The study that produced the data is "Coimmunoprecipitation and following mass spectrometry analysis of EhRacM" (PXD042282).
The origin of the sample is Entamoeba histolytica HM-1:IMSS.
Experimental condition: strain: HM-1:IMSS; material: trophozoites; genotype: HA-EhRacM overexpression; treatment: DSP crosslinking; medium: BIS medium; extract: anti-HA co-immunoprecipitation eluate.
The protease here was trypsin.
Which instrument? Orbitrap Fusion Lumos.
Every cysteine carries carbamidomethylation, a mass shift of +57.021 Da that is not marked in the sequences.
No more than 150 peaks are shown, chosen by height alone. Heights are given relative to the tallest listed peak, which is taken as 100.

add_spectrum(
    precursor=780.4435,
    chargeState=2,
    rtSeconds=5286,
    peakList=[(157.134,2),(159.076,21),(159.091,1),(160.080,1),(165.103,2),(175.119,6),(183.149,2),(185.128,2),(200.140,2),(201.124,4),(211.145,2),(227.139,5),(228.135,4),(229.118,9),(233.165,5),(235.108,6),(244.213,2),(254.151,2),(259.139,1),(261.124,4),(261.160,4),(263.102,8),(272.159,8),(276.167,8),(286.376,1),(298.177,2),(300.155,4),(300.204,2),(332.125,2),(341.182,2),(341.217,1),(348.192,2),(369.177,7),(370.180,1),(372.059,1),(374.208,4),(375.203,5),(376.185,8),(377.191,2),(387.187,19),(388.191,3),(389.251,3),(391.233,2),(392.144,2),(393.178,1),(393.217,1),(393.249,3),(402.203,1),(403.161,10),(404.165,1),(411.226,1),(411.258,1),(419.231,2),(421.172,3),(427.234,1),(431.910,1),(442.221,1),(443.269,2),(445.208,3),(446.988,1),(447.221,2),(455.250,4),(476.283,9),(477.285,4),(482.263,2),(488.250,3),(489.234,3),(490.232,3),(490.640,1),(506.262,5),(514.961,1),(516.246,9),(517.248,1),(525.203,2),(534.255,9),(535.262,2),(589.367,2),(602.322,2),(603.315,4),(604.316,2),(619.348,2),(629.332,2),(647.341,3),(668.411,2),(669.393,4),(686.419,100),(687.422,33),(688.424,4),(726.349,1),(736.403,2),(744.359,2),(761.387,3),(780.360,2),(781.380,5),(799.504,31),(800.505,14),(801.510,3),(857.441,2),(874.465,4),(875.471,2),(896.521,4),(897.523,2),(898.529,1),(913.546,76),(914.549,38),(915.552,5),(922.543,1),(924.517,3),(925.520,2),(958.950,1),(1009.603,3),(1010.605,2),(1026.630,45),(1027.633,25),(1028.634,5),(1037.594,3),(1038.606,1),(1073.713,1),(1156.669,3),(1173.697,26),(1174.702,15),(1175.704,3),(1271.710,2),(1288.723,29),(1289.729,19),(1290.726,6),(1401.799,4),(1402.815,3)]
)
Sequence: SALDFLNLPISITR [99%]
Mods: none
Intensity explained: 86%
Backbone bonds with an ion: 12 of 13
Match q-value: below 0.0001
Residues the ladder does not order: S1-A2
Fragment annotation: 157.13 (internal AL-CO) | 159.08 (b2) | 160.08 (b2 M+1) | 175.12 (y1) | 183.15 (internal LP-CO) | 185.13 (internal AL) | 200.14 (internal LN-CO) | 201.12 (internal IS) | 211.15 (internal LP) | 228.14 (internal LN) | 229.12 (internal LD) | 233.17 (internal FL-CO) | 235.11 (internal DF-CO) | 254.15 (b3-H2O) | 259.14 (y2-NH3) | 261.16 (internal FL) | 263.10 (internal DF) | 272.16 (b3) | 276.17 (y2) | 298.18 (internal PIS) | 300.16 (internal ALD) | 341.22 (internal LNL) | 369.18 (b4-H2O) | 370.18 (b4-H2O M+1) | 375.20 (internal FLN) | 376.19 (internal LDF) | 377.19 (internal LDF M+1) | 387.19 (b4) | 388.19 (b4 M+1) | 389.25 (y3) | 411.26 (internal LPIS) | 447.22 (internal ALDF) | 476.28 (y4) | 477.29 (y4 M+1) | 490.23 (internal DFLN) | 506.26 (a5) | 516.25 (b5-H2O) | 517.25 (b5-H2O M+1) | 534.26 (b5) | 535.26 (b5 M+1) | 589.37 (y5) | 619.35 (a6) | 629.33 (b6-H2O) | 647.34 (b6) | 668.41 (y6-H2O) | 669.39 (y6-NH3) | 686.42 (y6) | 687.42 (y6 M+1) | 688.42 (y6 M+2) | 744.36 (b7-NH3) | 761.39 (b7) | 799.50 (y7) | 800.51 (y7 M+1) | 801.51 (y7 M+2) | 857.44 (b8-NH3) | 874.47 (b8) | 875.47 (b8 M+1) | 896.52 (y8-NH3) | 897.52 (y8-NH3 M+1) | 898.53 (y8-NH3 M+2) | 913.55 (y8) | 914.55 (y8 M+1) | 915.55 (y8 M+2) | 1009.60 (y9-NH3) | 1010.61 (y9-NH3 M+1) | 1026.63 (y9) | 1027.63 (y9 M+1) | 1028.63 (y9 M+2) | 1156.67 (y10-NH3) | 1173.70 (y10) | 1174.70 (y10 M+1) | 1175.70 (y10 M+2) | 1271.71 (y11-NH3) | 1288.72 (y11) | 1289.73 (y11 M+1) | 1290.73 (y11 M+2) | 1401.80 (y12)